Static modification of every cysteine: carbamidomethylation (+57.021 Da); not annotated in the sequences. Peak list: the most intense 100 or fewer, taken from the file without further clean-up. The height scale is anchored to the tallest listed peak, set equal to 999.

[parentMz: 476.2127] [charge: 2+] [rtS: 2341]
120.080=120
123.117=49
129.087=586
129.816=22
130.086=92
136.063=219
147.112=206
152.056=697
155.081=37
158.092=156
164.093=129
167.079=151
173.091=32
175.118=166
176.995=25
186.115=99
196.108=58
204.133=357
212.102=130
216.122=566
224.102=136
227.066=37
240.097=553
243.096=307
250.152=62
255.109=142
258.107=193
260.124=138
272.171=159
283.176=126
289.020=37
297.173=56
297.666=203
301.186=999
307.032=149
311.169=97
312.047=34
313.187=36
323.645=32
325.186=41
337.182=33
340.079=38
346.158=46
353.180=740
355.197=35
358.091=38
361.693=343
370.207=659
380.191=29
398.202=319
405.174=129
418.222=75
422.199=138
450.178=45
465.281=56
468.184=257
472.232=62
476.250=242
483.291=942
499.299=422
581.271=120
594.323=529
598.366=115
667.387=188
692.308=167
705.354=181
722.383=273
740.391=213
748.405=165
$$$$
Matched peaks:
130.09 y1-NH3
147.11 y1
204.13 y2
243.10 b2
283.18 y3-H2O
301.19 y3
346.16 y6-H2O++
370.21 y4-H3PO4
450.18 y4-H2O
468.18 y4
483.29 y5-H3PO4
581.27 y5
740.39 y7-H3PO4
What it could be:
#1 [Acetyl]-AEQLS[Phospho]PGK | confident, 99%
Error: -0.2 ppm
Intensity explained: 31%
Backbone bonds with an ion: 6 of 7
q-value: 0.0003
Protein: E3 ubiquitin-protein ligase RNF113A (RNF113A, O15541)
Organism: Homo sapiens
Measured neutral mass: 950.411 Da
Order not shown by the fragments: A1-E2

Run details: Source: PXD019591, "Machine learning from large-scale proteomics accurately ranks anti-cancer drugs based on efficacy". The specimen is from Homo sapiens. The sample: material: cancer cell line. Cleavage enzyme: trypsin. MS used: Q Exactive Plus.